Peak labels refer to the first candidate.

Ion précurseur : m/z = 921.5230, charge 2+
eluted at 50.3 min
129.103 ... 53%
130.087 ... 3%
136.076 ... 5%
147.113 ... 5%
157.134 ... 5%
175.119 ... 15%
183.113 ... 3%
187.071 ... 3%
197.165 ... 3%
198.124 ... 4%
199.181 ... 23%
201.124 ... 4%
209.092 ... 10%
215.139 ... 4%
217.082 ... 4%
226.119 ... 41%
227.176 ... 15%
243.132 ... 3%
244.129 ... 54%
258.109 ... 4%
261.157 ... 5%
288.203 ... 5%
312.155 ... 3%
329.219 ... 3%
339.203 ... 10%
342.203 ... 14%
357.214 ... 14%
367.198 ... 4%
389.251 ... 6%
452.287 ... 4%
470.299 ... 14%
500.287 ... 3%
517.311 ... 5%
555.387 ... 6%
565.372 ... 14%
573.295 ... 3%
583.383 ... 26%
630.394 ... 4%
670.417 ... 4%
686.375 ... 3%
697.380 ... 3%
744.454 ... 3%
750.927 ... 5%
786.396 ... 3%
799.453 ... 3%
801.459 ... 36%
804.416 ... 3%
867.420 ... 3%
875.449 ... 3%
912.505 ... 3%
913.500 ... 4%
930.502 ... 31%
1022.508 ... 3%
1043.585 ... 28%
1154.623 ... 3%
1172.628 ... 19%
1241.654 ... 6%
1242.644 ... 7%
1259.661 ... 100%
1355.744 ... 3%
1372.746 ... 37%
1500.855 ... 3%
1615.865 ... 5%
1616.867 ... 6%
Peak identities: y1 (175.119), y2 (288.203), y3 (389.251), y4 (517.311), y5 (630.394), y7 (801.459), y8 (930.502), y9 (1043.585), y10 (1172.628), y11 (1259.661), y12 (1372.746), y13(2+) (750.927), y14 (1615.865), b2 (227.176), b3 (342.203), b4 (470.299), b5 (583.383), b6 (670.417), b7 (799.453), y4-17 (500.287), y10-18 (1154.623), y11-18 (1241.654), y11-17 (1242.644), b4-18 (452.287), b5-18 (565.372), a2 (199.181), a5 (555.387), int IS-18 (183.113), int EG (187.071), int IS (201.124), int TL (215.139), int SE (217.082), int DK (244.129), int KIS (329.219), int LDK (357.214), y14 iso1 (1616.867)
Putative peptide: LLDKISELEGNLQTLR
Posterior probability: 99%
Precursor error: +3.0 ppm
Explained intensity: 73%
Bonds covered: 13 of 15
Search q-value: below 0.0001
Protein: Neurabin-2 (PPP1R9B, Q96SB3)
Protein positions: 797-812

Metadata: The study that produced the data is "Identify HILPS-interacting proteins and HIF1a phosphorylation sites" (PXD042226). The sample material stems from Homo sapiens. Conditions of this sample: material: in vitro kinase reaction (recombinant GST-HIF1a); treatment: kinase: PLK1 T210D (active). enzyme=trypsin. Fragmentation by HCD; spectra measured on Q Exactive.